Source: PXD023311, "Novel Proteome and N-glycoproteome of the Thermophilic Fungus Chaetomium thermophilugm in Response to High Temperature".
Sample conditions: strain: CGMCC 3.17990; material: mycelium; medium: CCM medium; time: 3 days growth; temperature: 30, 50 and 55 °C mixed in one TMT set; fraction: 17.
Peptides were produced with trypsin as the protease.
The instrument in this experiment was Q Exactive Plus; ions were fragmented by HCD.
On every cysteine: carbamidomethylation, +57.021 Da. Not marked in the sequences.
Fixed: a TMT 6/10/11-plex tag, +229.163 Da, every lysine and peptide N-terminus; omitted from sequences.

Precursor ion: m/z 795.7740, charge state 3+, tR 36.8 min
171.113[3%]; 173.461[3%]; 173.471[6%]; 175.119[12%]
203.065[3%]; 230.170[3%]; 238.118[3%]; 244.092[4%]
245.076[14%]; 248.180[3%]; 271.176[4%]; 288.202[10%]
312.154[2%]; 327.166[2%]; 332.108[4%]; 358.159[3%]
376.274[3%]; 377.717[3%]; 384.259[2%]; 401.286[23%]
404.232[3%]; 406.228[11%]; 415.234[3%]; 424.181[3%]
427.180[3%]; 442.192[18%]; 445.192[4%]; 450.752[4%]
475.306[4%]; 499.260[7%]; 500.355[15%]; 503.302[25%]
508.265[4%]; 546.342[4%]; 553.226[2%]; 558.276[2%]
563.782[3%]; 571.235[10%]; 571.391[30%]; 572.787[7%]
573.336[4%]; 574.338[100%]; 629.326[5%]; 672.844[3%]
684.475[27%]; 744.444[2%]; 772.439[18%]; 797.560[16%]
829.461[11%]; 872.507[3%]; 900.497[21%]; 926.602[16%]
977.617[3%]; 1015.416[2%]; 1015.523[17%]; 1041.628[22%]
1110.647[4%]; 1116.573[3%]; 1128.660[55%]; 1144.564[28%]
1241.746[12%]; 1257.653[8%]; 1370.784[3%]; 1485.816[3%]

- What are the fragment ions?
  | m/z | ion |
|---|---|
| 175.119 | y(1)+ |
| 288.202 | y(2)+ |
| 401.286 | y(3)+ |
| 500.355 | y(4)+ |
| 571.391 | y(5)+ |
| 684.475 | y(6)+ |
| 797.560 | y(7)+ |
| 926.602 | y(8)+ |
| 1041.628 | y(9)+ |
| 1128.660 | y(10)+ |
| 1241.746 | y(11)+ |
| 1370.784 | y(12)+ |
| 1485.816 | y(13)+ |
| 404.232 | b(2)+ |
| 503.302 | b(3)+ |
| 574.338 | b(4)+ |
| 772.439 | b(6)+ |
| 829.461 | b(7)+ |
| 900.497 | b(8)+ |
| 1015.523 | b(9)+ |
| 1144.564 | b(10)+ |
| 1257.653 | b(11)+ |
| 271.176 | y(2)-NH3+ |
| 384.259 | y(3)-NH3+ |
| 1110.647 | y(10)-H2O+ |
| 475.306 | a(3)+ |
| 546.342 | a(4)+ |
| 744.444 | a(6)+ |
| 872.507 | a(8)+ |
| 1116.573 | a(10)+ |
| 171.113 | int(VA) |
| 203.065 | int(SD) |
| 244.092 | int(GAD) |
| 245.076 | int(DE) |
| 327.166 | int(APTG) |
| 332.108 | int(SDE) |
| 358.159 | int(DEL) |
| 442.192 | int(PTGAD) |
| 445.192 | int(DELS) |
| 571.235 | int(PTGADE) |
| 230.170 | whole tag |

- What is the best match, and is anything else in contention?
  SSVAPTGADELSDELLAVLIR
Confidence: confident

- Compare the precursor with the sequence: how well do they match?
  The error is 0.0 ppm, given a calculated m/z of 795.7740.

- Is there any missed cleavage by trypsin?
  Zero missed sites.